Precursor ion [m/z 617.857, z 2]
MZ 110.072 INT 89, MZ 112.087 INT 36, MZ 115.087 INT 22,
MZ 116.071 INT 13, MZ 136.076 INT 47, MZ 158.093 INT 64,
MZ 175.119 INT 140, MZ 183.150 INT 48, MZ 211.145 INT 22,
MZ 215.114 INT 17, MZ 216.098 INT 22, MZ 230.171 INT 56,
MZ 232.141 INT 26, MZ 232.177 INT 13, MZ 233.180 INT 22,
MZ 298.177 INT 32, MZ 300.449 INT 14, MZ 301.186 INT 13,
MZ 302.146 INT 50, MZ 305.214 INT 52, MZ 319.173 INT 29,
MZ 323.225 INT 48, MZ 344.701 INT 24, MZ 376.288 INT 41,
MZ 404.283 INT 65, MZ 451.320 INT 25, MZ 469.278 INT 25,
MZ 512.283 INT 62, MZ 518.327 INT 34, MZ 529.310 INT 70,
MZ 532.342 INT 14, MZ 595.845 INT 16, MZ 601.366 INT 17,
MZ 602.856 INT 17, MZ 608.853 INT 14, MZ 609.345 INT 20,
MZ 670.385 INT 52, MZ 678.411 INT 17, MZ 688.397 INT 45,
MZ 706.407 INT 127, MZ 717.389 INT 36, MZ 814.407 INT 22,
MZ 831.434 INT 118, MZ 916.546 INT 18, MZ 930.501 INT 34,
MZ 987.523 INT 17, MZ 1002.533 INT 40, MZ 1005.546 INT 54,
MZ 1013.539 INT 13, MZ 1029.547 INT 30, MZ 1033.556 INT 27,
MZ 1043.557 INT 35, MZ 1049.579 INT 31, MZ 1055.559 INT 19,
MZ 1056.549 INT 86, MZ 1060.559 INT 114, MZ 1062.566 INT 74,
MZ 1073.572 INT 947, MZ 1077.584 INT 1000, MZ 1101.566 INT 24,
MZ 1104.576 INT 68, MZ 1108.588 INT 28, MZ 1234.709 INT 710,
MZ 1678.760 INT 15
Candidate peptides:
* (+304.21)-VNTSPISGR - 0.99
Mods: a TMTpro tag on the N-terminus
Calculated monoisotopic mass: 1233.7002 Da
Explained intensity: 36%
Organism: Homo sapiens
Fragment annotation: prec 1234.709, y1 175.119, b4 706.407, y8 831.434, y5 529.310, b1 404.283, y1-NH3 158.093, y5-NH3 512.283, tag ion 305.214, y3-NH3 302.146, b4-H2O 688.397, a1 376.288, immonium R-NH3 112.087, y7 717.389, b2 518.327, int. SPI 298.177, y3 319.173, y2 232.141, y8-NH3 814.407, prec-NH3++ 609.345, b6 916.546, a4 678.411, y2-NH3 215.114, b3-H2O 601.366, prec-H2O++ 608.853

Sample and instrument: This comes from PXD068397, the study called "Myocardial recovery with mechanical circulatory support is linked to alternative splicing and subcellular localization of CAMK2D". The sample analysed here came from Homo sapiens. Proteolysis was carried out with trypsin. MS used: Q Exactive HF-X. Fragment peaks have been charge-reduced to 1+ wherever their charge could be determined.